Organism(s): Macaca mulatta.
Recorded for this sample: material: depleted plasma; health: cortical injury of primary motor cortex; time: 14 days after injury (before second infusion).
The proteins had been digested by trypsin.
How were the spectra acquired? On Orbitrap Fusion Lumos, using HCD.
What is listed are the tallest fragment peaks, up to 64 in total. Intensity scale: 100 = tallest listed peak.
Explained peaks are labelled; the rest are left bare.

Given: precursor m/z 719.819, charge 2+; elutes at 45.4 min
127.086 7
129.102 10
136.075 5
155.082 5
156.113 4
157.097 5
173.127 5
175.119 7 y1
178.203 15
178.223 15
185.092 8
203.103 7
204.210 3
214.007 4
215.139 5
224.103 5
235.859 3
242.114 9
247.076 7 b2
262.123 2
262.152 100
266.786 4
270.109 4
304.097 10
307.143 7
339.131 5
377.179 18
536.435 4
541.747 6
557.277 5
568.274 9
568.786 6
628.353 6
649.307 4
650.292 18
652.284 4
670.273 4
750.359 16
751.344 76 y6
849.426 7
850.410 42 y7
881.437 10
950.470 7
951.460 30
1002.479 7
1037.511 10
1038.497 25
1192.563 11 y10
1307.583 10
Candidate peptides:
* [Acetyl]-M[Oxidation]GENVVVSNM[Oxidation]ER (prob. 90%)
Cleavages seen: 4 of 11
Observed mass: 1437.623 Da